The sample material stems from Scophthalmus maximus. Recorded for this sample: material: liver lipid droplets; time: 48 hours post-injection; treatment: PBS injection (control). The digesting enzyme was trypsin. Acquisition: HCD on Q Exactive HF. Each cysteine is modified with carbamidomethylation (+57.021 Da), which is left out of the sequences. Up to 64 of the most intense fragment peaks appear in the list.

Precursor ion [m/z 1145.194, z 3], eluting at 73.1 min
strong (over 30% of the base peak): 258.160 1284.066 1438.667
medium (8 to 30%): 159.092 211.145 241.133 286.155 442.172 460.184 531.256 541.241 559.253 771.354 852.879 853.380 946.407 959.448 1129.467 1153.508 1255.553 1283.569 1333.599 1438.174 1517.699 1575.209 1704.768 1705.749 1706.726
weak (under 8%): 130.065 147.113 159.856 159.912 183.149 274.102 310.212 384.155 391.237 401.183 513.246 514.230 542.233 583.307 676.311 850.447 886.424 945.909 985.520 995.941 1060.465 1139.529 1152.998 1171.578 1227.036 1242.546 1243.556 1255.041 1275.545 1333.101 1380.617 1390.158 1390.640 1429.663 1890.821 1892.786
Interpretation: WVDGTPLVGGFWEVGEPNNHINEDCGYMIK - 90%
Formula: C154H221N39O47S2 | Calculated mass: 3432.5543 Da | Share of listed intensity explained: 47% | Cleavages seen: 14 of 29 | Observed mass: 3432.560 Da
Annotation:
  147.113 y_1
  159.092 imm W
  258.160 a_2
  274.102 internal DGT
  286.155 b_2
  310.212 internal PLV
  391.237 y_3
  401.183 b_3
  531.256 a_5
  541.241 b_5-H2O
  559.253 b_5
  771.354 y_6
  850.447 b_8-H2O
  852.879 y_14^2
  853.380 y_14^2 isotope
  945.909 y_16^2
  946.407 y_16^2 isotope
  1129.467 y_9
  1139.529 prec-NH3^3
  1152.998 y_19^2
  1153.508 y_19^2 isotope
  1242.546 y_10
  1243.556 y_10 isotope
  1255.041 y_21^2
  1255.553 y_21^2 isotope
  1283.569 y_22^2
  1333.101 y_23^2
  1380.617 y_24-H2O^2
  1429.663 y_25-NH3^2
  1438.174 y_25^2
  1704.768 y_14
  1890.821 y_16